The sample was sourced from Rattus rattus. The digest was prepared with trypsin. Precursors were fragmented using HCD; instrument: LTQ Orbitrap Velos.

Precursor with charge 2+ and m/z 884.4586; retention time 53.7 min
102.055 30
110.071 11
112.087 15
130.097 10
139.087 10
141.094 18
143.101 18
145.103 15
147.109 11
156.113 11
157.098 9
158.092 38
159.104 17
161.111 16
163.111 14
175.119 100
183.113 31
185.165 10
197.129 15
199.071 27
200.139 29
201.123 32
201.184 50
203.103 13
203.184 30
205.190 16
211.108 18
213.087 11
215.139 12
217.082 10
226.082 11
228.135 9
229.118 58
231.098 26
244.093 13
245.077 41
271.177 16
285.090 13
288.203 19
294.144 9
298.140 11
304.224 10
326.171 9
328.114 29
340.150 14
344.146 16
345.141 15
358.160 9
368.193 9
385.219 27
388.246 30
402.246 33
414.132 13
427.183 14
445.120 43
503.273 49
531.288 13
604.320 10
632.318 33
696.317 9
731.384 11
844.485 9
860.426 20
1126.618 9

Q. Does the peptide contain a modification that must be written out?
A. Yes, it has an iTRAQ 8-plex tag on the N-terminus and oxidation on M1.

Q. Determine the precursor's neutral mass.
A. Taking the proton mass 1.00728 off the m/z and then multiplying by 2 gives 1766.903 Da.

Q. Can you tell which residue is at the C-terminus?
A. Arginine (R)

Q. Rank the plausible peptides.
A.
  [iTRAQ8plex]-M[Oxidation]DEVEVLTENLR 0.99

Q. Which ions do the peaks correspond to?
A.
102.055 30 [imm(E)]
110.071 11 [n/a]
112.087 15 [imm(R-NH3)]
130.097 10 [n/a]
139.087 10 [n/a]
141.094 18 [n/a]
143.101 18 [n/a]
145.103 15 [n/a]
147.109 11 [n/a]
156.113 11 [n/a]
157.098 9 [n/a]
158.092 38 [y1-NH3]
159.104 17 [n/a]
161.111 16 [n/a]
163.111 14 [n/a]
175.119 100 [y1]
183.113 31 [n/a]
185.165 10 [n/a]
197.129 15 [n/a]
199.071 27 [n/a]
200.139 29 [n/a]
201.123 32 [n/a]
201.184 50 [n/a]
203.103 13 [n/a]
203.184 30 [n/a]
205.190 16 [n/a]
211.108 18 [n/a]
213.087 11 [n/a]
215.139 12 [n/a]
217.082 10 [n/a]
226.082 11 [n/a]
228.135 9 [n/a]
229.118 58 [n/a]
231.098 26 [n/a]
244.093 13 [n/a]
245.077 41 [n/a]
271.177 16 [y2-NH3]
285.090 13 [n/a]
288.203 19 [y2]
294.144 9 [n/a]
298.140 11 [n/a]
304.224 10 [n/a]
326.171 9 [n/a]
328.114 29 [n/a]
340.150 14 [internal EVE-H2O]
344.146 16 [internal DEV]
345.141 15 [internal TEN]
358.160 9 [internal EVE]
368.193 9 [n/a]
385.219 27 [y3-NH3]
388.246 30 [n/a]
402.246 33 [y3]
414.132 13 [n/a]
427.183 14 [n/a]
445.120 43 [n/a]
503.273 49 [b2-CH4SO]
531.288 13 [y4]
604.320 10 [n/a]
632.318 33 [b3-CH4SO]
696.317 9 [b3]
731.384 11 [b4-CH4SO]
844.485 9 [y7]
860.426 20 [b5-CH4SO]
1126.618 9 [n/a]

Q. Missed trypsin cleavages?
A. Missed cleavages: none.

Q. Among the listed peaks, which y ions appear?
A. y1, y2, y3, y4 and y7.

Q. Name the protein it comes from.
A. Rabenosyn, RAB effector (Rbsn, D3ZL11, Rattus norvegicus), residues 758 to 769.

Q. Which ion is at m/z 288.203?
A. The peak at m/z 288.203 belongs to y2, i.e. the last 2 residues (LR), charge 1+.